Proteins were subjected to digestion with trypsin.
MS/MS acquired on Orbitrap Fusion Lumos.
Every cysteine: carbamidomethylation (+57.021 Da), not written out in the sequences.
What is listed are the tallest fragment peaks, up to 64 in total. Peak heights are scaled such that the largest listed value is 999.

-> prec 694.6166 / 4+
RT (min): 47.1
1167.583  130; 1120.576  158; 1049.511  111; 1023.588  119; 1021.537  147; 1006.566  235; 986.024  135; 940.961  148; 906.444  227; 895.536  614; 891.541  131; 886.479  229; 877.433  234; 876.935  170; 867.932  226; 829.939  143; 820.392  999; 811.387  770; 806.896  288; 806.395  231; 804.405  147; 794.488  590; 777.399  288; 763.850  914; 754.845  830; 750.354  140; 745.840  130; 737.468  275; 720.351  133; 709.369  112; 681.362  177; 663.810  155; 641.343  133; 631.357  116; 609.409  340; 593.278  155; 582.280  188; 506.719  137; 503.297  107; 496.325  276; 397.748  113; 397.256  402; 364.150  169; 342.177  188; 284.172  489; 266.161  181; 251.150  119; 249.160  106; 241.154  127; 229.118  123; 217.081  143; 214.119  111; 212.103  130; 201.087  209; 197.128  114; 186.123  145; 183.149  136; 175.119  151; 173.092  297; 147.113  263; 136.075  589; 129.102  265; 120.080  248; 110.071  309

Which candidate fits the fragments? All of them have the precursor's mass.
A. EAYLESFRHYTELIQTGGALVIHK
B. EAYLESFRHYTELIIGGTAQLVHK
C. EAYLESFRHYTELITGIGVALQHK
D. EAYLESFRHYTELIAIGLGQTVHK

Candidate A, EAYLESFRHYTELIQTGGALVIHK.

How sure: almost certain
Assignments: H immonium 110.07; F immonium 120.08; y1-H2O 129.10; Y immonium 136.08; y1 147.11; a2 173.09; b2 201.09; internal-ES 217.08; internal-IH 251.15; y2-H2O 266.16; y2 284.17; b3 364.15; y3 397.26; y8 2+ 397.75; y4 496.33; y10-H2O 2+ 503.30; y5 609.41; y7 737.47; b12-H2O 2+ 754.85; b12 2+ 763.85; y8 794.49; b13-H2O 2+ 811.39; b13 2+ 820.39; b14-H2O 2+ 867.93; b14 2+ 876.94; b14 2+ isotope 877.43; y9 895.54; b15 2+ 940.96; y10-NH3 1006.57; y10 1023.59